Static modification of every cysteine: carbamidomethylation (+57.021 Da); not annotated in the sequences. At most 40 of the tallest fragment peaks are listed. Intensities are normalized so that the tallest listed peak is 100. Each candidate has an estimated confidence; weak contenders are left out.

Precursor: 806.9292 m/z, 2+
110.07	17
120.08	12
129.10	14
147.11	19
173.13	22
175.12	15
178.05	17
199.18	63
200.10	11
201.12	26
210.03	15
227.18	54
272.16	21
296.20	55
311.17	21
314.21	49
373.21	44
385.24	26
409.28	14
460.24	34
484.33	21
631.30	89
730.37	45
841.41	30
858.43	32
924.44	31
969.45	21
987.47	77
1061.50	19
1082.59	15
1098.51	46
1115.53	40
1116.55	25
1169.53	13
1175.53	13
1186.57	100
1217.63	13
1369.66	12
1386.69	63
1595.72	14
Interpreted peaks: 147.11 [y1]; 373.21 [y3]; 460.24 [y4]; 631.30 [y6]; 730.37 [y7]; 858.43 [y8]; 987.47 [y9]; 1115.53 [y10]; 1186.57 [y11]; 1386.69 [y13]; 227.18 [b2]; 314.21 [b3]; 129.10 [y1-H2O]; 841.41 [y8-NH3]; 1098.51 [y10-NH3]; 1369.66 [y13-NH3]; 296.20 [b3-H2O]; 409.28 [b4-H2O]; 199.18 [a2]; 173.13 [internal LS-CO]; 200.10 [internal AQ]; 201.12 [internal LS]; 272.16 [internal SLA]; 385.24 [internal LSLA]
Proposed peptide: ILSLAQEQVGNSPEK, 99%
Modifications: none; Bond coverage: 11 of 14; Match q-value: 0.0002; Precursor neutral mass: 1611.844 Da

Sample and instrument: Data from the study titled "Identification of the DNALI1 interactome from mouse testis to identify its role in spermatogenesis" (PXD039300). Taxonomy: Mus musculus. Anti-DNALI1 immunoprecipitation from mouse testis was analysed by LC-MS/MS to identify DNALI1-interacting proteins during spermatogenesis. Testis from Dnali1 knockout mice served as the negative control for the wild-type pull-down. The digest was prepared with trypsin. Fragments with a clear isotope pattern were recalculated as singly charged ions.